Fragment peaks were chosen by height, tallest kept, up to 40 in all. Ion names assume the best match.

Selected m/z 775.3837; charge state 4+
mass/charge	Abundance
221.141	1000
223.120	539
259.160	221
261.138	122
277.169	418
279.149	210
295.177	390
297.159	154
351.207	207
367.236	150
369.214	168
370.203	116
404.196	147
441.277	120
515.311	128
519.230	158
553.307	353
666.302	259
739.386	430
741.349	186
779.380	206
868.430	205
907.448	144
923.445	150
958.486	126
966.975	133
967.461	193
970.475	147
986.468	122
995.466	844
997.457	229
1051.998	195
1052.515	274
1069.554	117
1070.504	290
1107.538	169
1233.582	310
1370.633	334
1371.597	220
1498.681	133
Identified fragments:
y3 +NDR	404.20
y4 +D	519.23
y5 +F	666.30
y6 +L	779.38
y7 +Q	907.45
y8 +Y	1070.50
y9 +Y	1233.58
y10 +H	1370.63
y11 +Q	1498.68
y14(2+) +SFI	923.45
y15(2+) +S	966.98
y16(2+) +G	995.47
y17(2+) +I	1052.00
b5	553.31
b6 +W	739.39
b6(2+)	370.20
b7 +E	868.43
y11-NH3(2+)	741.35
y16-H2O(2+)	986.47
y18-NH3(2+)	1107.54
Peptide: [+42.0106]-GDKPIWEQIGSSFIQHYYQLFDNDR (good)
Calculated monoisotopic mass: 3097.4570 Da; Intensity explained: 49%; Backbone bonds with an ion: 16 of 24; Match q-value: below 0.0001; Protein match: Nuclear transport factor 2 (NUTF2, P61970); Location: 2-26; Neutral mass: 3097.506 Da

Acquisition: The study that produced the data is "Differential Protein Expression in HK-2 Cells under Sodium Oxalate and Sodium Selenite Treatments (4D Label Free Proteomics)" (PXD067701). Origin (species): Homo sapiens. The sample: strain: HK-2; material: cells. The proteins underwent trypsin digestion. How were the spectra acquired? On Q Exactive, using HCD.